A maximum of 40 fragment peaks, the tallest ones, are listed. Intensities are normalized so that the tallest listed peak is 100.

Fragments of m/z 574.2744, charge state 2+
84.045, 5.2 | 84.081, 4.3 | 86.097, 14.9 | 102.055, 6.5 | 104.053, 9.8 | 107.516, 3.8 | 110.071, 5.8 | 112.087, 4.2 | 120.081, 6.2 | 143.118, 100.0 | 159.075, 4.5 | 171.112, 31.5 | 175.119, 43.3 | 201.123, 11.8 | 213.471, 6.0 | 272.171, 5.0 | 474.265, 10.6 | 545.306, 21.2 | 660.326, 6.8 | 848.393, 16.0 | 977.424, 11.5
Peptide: AVEGMDAALDR (0.99)
Chemical formula: C46H78N14O18S
Precursor error: +0.3 ppm
Share of listed intensity explained: 86%
Bonds covered: 6 of 10
Order taken from the database: A1-V2, G4-M5, A8-D10
Fragment annotation:
mz,ion
84.045,E-H2O immonium
86.097,L/I immonium
102.055,E immonium
104.053,M immonium
112.087,R-NH3 immonium
143.118,a2
171.112,b2
175.119,y1
474.265,y4
545.306,y5
660.326,y6
848.393,y8
977.424,y9

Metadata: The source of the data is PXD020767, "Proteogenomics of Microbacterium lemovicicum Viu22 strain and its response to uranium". The sample was sourced from Microbacterium sp. LEw-1055. Sample conditions: strain: Viu22. The digesting enzyme was trypsin. Mass spectrometer: Q Exactive HF.